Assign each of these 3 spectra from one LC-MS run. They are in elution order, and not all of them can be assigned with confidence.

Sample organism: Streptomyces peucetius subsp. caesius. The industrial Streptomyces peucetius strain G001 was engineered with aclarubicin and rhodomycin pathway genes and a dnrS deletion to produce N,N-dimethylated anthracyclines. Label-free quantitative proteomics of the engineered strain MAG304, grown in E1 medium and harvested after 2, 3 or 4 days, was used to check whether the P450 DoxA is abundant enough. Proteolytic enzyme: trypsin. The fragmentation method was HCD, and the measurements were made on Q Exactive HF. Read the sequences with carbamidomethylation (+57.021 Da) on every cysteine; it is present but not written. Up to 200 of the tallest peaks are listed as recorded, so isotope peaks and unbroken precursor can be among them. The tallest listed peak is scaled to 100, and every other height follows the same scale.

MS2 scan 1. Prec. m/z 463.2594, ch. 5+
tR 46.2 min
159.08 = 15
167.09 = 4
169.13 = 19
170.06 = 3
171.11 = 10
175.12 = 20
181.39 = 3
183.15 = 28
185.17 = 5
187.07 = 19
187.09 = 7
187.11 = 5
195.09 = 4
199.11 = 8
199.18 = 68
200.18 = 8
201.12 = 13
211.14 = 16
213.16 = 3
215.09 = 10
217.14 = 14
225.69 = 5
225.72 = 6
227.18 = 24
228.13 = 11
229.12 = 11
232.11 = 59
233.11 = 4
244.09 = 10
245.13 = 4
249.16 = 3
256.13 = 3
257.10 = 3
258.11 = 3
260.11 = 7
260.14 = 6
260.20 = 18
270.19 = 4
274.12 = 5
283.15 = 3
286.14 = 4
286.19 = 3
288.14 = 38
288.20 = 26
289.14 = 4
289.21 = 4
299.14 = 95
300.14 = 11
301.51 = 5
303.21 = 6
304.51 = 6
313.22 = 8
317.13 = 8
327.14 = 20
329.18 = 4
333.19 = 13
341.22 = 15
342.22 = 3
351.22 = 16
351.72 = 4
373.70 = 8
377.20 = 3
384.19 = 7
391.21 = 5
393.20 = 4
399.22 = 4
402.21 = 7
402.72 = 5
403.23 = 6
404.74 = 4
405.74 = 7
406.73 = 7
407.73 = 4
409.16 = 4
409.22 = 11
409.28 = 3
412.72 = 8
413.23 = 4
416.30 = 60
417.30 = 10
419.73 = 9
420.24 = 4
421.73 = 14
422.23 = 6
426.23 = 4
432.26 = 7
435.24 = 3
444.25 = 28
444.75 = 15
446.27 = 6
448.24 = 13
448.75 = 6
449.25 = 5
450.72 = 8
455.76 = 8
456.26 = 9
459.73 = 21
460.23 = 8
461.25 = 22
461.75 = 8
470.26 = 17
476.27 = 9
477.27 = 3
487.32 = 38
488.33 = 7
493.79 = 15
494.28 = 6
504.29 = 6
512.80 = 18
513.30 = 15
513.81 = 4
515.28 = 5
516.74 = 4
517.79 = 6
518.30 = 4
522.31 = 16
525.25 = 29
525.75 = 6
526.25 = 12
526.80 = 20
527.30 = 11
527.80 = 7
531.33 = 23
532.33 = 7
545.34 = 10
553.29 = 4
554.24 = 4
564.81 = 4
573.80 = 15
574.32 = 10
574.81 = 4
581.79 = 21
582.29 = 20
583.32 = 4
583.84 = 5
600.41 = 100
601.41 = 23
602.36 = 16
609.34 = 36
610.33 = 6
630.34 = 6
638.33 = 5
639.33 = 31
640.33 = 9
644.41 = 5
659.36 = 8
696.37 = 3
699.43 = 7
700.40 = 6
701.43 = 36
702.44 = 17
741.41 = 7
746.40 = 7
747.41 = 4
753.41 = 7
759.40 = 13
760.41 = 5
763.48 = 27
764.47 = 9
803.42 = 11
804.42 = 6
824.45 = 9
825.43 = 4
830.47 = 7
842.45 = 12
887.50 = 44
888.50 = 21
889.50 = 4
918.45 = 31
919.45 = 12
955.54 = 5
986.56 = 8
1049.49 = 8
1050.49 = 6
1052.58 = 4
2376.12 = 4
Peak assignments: no assignments
Matches: no reliable match
Precursor neutral mass: 2311.261 Da
Several fragments fit a peptide of similar m/z: LLLMDGHSLAYR/3 at m/z 463.58, with y1+ 175.12, b2+ 227.18, y3+ 409.22, y4+ 522.31, y5+ 609.34, y6+ 746.40, y7+ 803.42, y8+ 918.45, y9+ 1049.49

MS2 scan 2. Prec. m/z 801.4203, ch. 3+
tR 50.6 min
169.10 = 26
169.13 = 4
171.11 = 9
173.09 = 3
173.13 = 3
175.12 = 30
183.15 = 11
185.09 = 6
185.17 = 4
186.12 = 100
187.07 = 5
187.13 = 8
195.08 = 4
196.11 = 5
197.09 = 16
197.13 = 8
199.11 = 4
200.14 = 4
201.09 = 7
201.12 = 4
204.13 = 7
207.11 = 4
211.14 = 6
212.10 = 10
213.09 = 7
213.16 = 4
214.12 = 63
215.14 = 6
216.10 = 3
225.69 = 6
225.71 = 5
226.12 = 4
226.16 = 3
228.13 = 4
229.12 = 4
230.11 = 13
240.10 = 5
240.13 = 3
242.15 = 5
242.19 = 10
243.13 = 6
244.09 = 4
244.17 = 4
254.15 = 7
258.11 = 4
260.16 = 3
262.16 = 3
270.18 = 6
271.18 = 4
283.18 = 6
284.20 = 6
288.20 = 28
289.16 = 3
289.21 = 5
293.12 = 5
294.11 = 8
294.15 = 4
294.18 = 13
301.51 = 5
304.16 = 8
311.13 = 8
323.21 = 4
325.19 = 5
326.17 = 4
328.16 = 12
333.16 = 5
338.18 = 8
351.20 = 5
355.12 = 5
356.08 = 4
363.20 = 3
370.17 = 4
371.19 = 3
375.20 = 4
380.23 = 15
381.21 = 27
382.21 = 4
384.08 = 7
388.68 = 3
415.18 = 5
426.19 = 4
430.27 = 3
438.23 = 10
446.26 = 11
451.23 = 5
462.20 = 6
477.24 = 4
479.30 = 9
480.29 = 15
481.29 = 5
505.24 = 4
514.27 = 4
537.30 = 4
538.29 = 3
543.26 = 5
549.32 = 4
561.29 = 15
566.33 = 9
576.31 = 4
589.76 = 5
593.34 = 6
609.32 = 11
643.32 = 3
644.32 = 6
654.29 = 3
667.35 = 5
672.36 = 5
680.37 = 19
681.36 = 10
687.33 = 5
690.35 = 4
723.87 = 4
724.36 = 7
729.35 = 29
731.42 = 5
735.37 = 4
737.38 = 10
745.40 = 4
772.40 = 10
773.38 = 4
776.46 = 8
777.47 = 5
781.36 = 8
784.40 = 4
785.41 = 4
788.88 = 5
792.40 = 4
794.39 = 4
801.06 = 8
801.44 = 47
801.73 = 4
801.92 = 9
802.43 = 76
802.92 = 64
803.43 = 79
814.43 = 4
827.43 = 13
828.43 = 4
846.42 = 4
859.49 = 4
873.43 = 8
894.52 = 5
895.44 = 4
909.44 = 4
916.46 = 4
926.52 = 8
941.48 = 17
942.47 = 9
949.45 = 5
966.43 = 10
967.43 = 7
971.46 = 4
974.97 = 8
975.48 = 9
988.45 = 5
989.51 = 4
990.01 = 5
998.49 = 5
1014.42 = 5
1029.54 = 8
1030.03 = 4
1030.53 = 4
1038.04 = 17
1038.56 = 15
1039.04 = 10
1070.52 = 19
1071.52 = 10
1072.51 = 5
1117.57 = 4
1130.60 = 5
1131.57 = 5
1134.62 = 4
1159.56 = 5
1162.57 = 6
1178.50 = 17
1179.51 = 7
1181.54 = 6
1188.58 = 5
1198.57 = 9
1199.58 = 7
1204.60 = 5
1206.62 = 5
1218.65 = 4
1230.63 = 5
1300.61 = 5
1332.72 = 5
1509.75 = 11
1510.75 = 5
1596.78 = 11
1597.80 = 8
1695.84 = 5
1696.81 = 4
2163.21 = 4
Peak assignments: no assignments
Matches: no peptide assigned
Precursor neutral mass: 2401.239 Da

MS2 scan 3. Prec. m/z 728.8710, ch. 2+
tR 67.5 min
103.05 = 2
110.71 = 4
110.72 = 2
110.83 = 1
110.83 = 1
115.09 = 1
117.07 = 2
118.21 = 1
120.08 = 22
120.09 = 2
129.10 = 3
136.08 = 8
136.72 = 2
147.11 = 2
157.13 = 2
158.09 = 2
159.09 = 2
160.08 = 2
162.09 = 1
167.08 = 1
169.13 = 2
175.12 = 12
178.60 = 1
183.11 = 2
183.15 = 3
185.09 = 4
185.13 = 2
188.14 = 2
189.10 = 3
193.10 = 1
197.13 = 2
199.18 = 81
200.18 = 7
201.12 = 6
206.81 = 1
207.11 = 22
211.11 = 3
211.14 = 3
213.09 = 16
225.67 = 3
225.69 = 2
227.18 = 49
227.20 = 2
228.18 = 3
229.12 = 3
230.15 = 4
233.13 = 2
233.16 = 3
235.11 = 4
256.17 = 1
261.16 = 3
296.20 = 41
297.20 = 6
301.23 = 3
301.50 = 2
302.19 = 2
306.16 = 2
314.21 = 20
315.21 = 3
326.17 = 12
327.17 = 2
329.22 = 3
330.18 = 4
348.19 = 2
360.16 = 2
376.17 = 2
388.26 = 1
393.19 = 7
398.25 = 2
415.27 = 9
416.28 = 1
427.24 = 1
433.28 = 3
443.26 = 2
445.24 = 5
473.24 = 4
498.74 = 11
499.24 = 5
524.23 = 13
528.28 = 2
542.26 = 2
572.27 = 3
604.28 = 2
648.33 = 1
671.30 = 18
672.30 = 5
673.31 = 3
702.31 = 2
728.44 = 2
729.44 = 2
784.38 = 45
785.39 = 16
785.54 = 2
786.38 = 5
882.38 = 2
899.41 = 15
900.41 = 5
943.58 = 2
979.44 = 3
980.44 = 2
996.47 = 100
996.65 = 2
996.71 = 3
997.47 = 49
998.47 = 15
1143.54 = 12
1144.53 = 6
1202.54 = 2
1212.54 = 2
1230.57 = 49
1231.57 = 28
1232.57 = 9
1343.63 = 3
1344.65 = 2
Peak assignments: no assignments
Matches: unknown
Precursor neutral mass: 1455.727 Da